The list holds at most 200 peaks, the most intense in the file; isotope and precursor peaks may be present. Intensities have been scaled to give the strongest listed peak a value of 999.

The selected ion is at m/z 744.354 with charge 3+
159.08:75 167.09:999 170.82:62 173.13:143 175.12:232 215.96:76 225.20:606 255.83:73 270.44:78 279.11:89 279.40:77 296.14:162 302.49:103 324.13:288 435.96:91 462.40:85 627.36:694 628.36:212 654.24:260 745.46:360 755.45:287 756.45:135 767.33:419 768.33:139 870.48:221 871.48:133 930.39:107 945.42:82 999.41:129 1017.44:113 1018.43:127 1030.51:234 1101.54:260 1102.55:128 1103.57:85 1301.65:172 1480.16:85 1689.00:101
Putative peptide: (+57.02)-HESENLYSIAC(+57.02)DKPQQVR
Estimated confidence: about even, 40%
Also possible: H(+57.02)ESENLYSIAC(+57.02)DKPQQVR (less likely, 25%); HE(+57.02)SENLYSIAC(+57.02)DKPQQVR (less likely, 5%)
The peaks do not settle the modification site.
Neutral mass: 2230.040 Da
Fragment matches, assuming the first:
- a1, 167.09
- y5, 627.36
- b6, 767.33
- b2, 324.13
- y6, 755.45
- y9, 1101.54
- b5, 654.24
- y8, 1030.51
- y1, 175.12
- y7, 870.48
- y5 M+1, 628.36
- y11, 1301.65
- a2, 296.14
- b6 M+1, 768.33
- y6 M+1, 756.45
- y7 M+1, 871.48
- b8-H2O, 999.41
- y9 M+1, 1102.55
- b7, 930.39

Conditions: This sample is of Homo sapiens origin. Conditions of this sample: material: Achilles tendon biopsy; clinical group: acute Achilles tendon rupture; method: C18 nanoLC, Q Exactive HF, data-dependent HCD. Protease used: trypsin. MS2 fragmentation method: HCD.